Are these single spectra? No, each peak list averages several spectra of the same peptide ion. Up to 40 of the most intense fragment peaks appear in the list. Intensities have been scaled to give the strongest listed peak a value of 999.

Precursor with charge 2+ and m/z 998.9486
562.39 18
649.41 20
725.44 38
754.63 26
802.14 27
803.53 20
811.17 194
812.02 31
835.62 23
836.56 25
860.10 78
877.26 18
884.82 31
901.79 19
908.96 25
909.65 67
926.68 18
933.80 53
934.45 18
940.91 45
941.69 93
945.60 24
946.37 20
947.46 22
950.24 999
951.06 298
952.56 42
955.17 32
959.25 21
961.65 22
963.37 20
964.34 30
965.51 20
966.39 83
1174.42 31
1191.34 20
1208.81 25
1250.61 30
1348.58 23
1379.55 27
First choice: YDIKEGGS(+79.97)DNIYTSNIK
Assignment confidence: 0.95
Formula: C83H130N21O34P; Theoretical neutral mass: 1995.8827 Da; Backbone bonds with an ion: 5 of 16; Stretches of unproven order: Y1-D2, I3-E5, G6-D9, N10-I11, T13-K17
Assignments: 562.39 y5 | 649.41 b5 | 725.44 y6 | 754.63 y14-H3PO4++ | 811.17 y15-H3PO4++ | 860.10 y15++ | 934.45 y8-H2O | 947.46 b9-H3PO4 | 950.24 precursor-H3PO4++ | 952.56 y8 | 1174.42 b11-H3PO4 | 1250.61 y12-H3PO4 | 1348.58 y12 | 1379.55 y13-H3PO4

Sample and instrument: The sample was taken from Plasmodium falciparum. The peptide ions were fragmented by CID. Expect fragment mass errors of up to 0.5 m/z.